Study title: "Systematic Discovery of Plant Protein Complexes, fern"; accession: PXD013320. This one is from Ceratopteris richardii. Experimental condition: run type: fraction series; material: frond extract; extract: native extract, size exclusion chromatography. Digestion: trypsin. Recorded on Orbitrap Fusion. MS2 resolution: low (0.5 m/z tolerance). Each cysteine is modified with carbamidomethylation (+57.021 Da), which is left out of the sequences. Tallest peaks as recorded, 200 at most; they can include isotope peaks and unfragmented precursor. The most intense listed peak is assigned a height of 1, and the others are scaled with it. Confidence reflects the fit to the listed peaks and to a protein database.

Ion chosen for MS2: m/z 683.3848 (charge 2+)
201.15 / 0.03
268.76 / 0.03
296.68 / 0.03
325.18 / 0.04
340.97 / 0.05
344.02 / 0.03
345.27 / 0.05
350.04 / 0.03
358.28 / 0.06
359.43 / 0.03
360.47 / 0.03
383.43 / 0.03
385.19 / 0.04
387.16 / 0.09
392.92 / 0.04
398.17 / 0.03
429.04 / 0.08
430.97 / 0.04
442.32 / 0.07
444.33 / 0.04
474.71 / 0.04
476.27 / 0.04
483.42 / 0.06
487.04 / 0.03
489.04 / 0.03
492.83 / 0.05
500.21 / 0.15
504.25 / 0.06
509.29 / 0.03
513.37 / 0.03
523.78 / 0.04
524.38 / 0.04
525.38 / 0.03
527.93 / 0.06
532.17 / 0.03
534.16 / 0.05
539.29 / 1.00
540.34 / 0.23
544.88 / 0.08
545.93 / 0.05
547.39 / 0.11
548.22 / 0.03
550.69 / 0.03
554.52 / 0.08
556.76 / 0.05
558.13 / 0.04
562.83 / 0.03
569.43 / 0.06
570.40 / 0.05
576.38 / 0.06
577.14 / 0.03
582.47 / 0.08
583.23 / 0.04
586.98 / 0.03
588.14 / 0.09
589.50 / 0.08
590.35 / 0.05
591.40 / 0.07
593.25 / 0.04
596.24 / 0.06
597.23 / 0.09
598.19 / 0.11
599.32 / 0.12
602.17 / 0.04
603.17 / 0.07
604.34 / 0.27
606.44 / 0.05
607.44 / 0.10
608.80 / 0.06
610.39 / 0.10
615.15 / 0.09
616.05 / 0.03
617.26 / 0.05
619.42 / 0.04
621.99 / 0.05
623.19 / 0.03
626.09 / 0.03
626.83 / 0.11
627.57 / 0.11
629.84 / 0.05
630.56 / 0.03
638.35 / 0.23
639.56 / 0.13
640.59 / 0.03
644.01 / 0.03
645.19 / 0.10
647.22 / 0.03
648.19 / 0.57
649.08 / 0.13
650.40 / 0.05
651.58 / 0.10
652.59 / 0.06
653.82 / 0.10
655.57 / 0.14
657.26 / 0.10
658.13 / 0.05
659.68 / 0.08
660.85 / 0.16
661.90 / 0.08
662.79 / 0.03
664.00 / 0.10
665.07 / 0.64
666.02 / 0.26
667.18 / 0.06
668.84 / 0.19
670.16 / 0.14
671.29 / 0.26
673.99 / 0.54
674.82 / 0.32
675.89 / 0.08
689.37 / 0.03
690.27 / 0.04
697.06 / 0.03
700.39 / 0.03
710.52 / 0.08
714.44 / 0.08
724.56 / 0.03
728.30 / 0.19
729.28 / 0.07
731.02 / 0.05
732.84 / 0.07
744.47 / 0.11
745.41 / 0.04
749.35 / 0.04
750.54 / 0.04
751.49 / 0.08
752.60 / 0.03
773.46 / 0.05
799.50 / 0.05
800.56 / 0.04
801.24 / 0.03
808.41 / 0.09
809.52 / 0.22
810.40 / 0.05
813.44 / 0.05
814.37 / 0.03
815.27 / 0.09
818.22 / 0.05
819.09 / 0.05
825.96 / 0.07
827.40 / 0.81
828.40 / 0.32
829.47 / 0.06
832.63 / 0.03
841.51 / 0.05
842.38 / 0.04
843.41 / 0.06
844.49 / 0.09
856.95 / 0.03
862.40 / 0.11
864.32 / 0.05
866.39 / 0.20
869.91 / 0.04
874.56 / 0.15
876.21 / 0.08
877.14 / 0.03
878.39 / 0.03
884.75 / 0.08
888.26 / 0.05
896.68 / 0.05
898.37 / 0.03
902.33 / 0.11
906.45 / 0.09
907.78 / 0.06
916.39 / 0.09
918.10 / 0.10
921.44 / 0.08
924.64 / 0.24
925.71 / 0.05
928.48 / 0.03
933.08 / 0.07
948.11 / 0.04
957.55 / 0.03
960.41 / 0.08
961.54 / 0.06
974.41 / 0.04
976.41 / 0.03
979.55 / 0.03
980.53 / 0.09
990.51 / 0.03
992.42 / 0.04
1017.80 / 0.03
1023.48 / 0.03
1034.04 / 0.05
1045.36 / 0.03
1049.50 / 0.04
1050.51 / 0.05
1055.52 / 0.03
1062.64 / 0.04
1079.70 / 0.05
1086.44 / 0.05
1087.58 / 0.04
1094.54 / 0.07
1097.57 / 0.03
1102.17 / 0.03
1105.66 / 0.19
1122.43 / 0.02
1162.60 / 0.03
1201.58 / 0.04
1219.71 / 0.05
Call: TGEVLDLVPPPTK
Confidence: high
Modifications: none | Molecular formula: C62H104N14O20 | Explained intensity: 27% | Cleavages seen: 6 of 12 | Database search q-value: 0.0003
Fragment matches: 387.16 b4, 500.21 b5, 539.29 y5, 540.34 y5+i, 597.23 b6-H2O, 604.34 y11^2, 615.15 b6, 616.05 b6+i, 638.35 y6, 673.99 prec-H2O^2, 728.30 b7, 729.28 b7+i, 751.49 y7, 752.60 y7+i, 827.40 b8, 828.40 b8+i, 866.39 y8, 906.45 b9-H2O, 979.55 y9, 1201.58 b12-H2O